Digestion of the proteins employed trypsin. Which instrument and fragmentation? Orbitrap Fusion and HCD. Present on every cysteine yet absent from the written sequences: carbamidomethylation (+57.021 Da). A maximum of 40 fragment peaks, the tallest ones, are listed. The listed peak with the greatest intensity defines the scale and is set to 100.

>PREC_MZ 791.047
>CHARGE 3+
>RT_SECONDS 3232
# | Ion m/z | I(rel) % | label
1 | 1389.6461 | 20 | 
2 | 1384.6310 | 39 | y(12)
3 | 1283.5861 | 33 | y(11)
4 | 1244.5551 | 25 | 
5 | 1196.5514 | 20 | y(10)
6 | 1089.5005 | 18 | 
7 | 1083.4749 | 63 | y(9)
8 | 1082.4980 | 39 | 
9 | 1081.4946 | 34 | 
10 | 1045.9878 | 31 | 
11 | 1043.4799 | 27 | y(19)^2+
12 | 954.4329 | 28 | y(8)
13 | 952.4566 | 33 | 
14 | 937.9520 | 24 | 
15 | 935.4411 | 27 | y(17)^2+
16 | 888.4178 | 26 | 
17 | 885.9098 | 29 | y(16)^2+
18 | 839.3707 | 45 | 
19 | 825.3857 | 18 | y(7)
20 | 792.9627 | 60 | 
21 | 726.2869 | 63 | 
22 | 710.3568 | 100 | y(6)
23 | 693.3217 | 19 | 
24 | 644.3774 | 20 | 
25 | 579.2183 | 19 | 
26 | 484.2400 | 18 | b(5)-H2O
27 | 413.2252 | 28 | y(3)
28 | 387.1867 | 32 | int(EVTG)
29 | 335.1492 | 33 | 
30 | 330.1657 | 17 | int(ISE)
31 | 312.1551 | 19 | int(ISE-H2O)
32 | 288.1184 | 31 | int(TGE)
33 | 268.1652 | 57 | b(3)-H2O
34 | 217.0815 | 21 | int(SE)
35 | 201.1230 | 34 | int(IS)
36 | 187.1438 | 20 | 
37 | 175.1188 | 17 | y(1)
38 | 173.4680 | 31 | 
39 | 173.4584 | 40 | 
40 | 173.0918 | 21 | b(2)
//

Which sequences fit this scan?
ATISEVTGEVTSIEEDPAEHTR (0.99)